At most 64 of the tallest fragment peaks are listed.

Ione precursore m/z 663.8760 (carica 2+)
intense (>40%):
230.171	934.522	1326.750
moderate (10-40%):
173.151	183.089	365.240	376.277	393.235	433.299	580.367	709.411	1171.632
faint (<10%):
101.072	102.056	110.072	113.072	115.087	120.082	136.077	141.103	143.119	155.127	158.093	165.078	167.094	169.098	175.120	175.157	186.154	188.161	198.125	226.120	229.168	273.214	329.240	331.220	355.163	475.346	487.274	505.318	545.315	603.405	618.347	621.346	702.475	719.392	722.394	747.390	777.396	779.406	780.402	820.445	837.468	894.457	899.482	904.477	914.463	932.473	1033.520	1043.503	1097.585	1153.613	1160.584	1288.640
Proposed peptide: [TMT6plex]-YPQEFGK[TMT6plex]
Confidence in the match: 0.99
Modifications: a TMT 6/10/11-plex tag on the N-terminus and a TMT 6/10/11-plex tag on K7
Formula: C57[13C]8H97N11[15N]2O16
Theoretical neutral mass: 1325.7385 Da
Mass error: -0.8 ppm
Bond coverage: 6 of 6
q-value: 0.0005
Source protein: Hypothetical membrane spanning protein (H16_A2775, Q0K817)
Organism: Cupriavidus necator
Residues whose order the peaks leave open: none
Matched peaks: 376.277 is y1 | 433.299 is y2 | 580.367 is y3 | 709.411 is y4 | 837.468 is y5 | 934.522 is y6 | 393.235 is b1 | 618.347 is b3 | 747.390 is b4 | 894.457 is b5 | 820.445 is y5-NH3 | 365.240 is a1 | 719.392 is a4 | 1326.750 is parent | 355.163 is int. PQE | 101.072 is imm. Q | 102.056 is imm. E | 120.082 is imm. F | 136.077 is imm. Y | 230.171 is intact tag

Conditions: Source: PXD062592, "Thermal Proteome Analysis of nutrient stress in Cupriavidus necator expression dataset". The sample derives from Cupriavidus necator H16. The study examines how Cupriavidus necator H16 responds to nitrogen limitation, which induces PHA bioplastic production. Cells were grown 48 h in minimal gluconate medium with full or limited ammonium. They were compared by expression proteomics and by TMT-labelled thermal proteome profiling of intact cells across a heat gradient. Sample conditions: strain: H16; material: cells. Protease used: trypsin. The data come from Q Exactive. Note that fragments of known charge are reported as if singly charged.